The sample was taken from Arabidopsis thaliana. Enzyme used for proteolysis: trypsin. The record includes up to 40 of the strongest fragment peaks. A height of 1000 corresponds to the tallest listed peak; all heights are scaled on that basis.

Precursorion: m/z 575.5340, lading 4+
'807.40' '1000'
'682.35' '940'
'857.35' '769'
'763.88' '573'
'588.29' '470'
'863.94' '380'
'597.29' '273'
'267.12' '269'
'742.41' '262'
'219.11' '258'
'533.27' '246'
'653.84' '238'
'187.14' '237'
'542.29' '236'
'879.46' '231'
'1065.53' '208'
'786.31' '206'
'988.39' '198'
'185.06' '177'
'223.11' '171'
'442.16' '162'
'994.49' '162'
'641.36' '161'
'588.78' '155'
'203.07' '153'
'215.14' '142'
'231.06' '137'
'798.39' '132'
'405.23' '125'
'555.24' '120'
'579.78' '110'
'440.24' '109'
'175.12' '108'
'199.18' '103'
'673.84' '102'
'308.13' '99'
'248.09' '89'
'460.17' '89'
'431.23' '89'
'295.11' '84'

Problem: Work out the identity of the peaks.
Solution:
m/z 175.12: y(1)
m/z 405.23: y(3)
m/z 542.29: y(4)
m/z 641.36: y(5)
m/z 742.41: y(6)
m/z 879.46: y(7)
m/z 440.24: y(7)^2
m/z 994.49: y(8)
m/z 1065.53: y(9)
m/z 533.27: y(9)^2
m/z 597.29: y(10)^2
m/z 653.84: y(11)^2
m/z 682.35: y(12)^2
m/z 763.88: y(13)^2
m/z 807.40: y(14)^2
m/z 863.94: y(15)^2
m/z 231.06: b(2)
m/z 460.17: b(4)
m/z 431.23: y(7)-H2O^2
m/z 588.29: y(10)-H2O^2
m/z 588.78: y(10)-NH3^2
m/z 673.84: y(12)-NH3^2
m/z 798.39: y(14)-H2O^2
m/z 442.16: b(4)-H2O
m/z 555.24: b(5)-H2O
m/z 203.07: a(2)
m/z 187.14: internal-TL-CO
m/z 215.14: internal-TL
m/z 308.13: internal-SYG

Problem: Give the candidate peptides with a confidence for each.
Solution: DDQTLLSYGLQADHTVHMVR (confidence 0.99)

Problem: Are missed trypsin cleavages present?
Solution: Count: 0.